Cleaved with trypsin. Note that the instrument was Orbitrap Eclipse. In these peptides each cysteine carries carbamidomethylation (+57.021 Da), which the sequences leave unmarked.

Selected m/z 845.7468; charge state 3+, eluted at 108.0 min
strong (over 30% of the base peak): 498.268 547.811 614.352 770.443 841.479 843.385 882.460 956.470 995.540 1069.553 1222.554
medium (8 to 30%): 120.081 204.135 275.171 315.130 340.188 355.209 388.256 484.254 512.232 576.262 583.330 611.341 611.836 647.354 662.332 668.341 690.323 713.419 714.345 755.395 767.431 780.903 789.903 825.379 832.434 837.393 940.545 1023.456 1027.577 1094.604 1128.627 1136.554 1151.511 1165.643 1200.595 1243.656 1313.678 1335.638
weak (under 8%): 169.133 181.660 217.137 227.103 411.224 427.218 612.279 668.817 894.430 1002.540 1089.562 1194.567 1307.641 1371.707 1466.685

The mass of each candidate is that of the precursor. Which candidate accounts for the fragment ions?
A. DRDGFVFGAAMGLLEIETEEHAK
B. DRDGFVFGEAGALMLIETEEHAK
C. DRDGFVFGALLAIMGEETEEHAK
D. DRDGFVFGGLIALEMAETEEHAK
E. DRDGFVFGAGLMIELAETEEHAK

B, sequence DRDGFVFGEAGALMLIETEEHAK. Matches (b and y ions) = 7 for A, 17 for B, 6 for C, 6 for D and 6 for E.

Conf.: 99%
Ions assigned: y3 355.209; y4 484.254; y6 714.345; y7 843.385; y8 956.470; y9 1069.553; y10 1200.595; y11 1313.678; b6 690.323; b7 837.393; b9 1023.456; b9²⁺ 512.232; b11 1151.511; b11²⁺ 576.262; b12 1222.554; b13 1335.638; b14 1466.685; y7-H2O 825.379; a6 662.332; a13 1307.641; GEAG internal 315.130; imm F 120.081
Apparently also in the isolation window: TPVEAIGVDLVAGADTSVAGVPELAGK, charge 3, m/z 846.12; its peaks: y2 204.135; y3 275.171; y4 388.256; b4 427.218; b6 611.341; y6 614.352; y7 713.419; b8 767.431; y8 770.443; y9 841.479; b9 882.460; y10 940.545; b10 995.540; y11 1027.577; y12 1128.627; b12 1165.643; y13 1243.656; y15 1371.707